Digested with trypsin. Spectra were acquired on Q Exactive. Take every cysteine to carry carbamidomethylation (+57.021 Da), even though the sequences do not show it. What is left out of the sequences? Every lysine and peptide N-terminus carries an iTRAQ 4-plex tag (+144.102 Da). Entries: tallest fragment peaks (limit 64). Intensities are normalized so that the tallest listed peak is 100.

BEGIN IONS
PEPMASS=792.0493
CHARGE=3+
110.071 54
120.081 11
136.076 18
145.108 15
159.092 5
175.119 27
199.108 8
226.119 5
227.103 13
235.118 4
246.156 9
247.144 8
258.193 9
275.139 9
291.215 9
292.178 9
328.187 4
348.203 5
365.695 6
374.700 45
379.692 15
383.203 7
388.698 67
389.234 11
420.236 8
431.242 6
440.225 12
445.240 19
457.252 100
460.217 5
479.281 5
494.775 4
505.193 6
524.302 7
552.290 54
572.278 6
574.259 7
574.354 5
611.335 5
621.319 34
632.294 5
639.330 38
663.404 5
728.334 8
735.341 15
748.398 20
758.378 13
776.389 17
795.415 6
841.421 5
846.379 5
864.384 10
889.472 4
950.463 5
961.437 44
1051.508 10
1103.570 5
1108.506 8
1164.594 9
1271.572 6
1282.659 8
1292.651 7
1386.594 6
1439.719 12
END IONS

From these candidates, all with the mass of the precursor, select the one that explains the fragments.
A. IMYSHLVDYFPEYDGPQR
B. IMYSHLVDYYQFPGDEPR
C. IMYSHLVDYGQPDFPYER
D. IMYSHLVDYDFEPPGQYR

The answer is A. How many b and y ions does each candidate match? 18 for A, 14 for B, 14 for C and 14 for D.

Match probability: 99%
Labelled peaks: y1 175.119; y4 457.252; y5 572.278; y6 735.341; y7 864.384; y8 961.437; y9 1108.506; y10 1271.572; y11 1386.594; b1 258.193; b2 389.234; b4 639.330; b5 776.389; b5 2+ 388.698; b6 889.472; b6 2+ 445.240; b7 2+ 494.775; b8 1103.570; y3-NH3 383.203; y4-NH3 440.225; y7-H2O 846.379; b4-H2O 621.319; b5-H2O 758.378; b5-H2O 2+ 379.692; a3 524.302; a4 611.335; a5 748.398; int. PE-CO 199.108; int. PQ 226.119; int. PE 227.103; int. LVD 328.187; int. PEYD 505.193; imm. H 110.071; imm. F 120.081; imm. Y 136.076; intact tag 145.108